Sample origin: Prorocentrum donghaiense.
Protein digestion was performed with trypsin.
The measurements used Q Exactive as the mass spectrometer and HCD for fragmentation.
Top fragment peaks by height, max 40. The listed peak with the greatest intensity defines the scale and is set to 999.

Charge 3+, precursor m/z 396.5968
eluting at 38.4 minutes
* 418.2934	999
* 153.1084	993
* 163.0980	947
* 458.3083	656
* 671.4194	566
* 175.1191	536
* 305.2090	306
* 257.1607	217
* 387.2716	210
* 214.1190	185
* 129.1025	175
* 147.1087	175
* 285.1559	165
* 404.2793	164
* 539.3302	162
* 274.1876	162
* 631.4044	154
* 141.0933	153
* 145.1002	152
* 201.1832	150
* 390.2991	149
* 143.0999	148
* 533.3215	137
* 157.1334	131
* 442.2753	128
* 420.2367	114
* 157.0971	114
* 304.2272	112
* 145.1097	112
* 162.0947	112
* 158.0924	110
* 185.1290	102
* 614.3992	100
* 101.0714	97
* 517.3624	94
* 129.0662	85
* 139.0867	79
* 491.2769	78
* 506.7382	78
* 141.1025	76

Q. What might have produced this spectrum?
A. [iTRAQ8plex]-LVGGVAIVR
Estimated probability: 99%

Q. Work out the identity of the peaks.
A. int(VG-CO) at 129.1025, int(VG) at 157.0971, int(AI-CO) at 157.1334, y1-NH3 at 158.0924, y1 at 175.1191, int(AI) at 185.1290, int(VGG) at 214.1190, y2-NH3 at 257.1607, y2 at 274.1876, int(GGVA) at 285.1559, y3 at 387.2716, a1 at 390.2991, b1 at 418.2934, y4 at 458.3083, b2 at 517.3624, y6 at 614.3992, b4 at 631.4044, y7 at 671.4194

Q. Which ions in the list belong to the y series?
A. y1, y2, y3, y4, y6 and y7.

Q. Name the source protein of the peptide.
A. Chaperonin 60 (PCOR1329_LOCUS58563, A0ABN9VJ78, Prorocentrum cordatum), residues 169 to 177.

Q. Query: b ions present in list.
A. b1, b2 and b4.

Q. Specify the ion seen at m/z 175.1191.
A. At m/z 175.1191 the ion is y1, which denotes the last residue (R), charge 1+.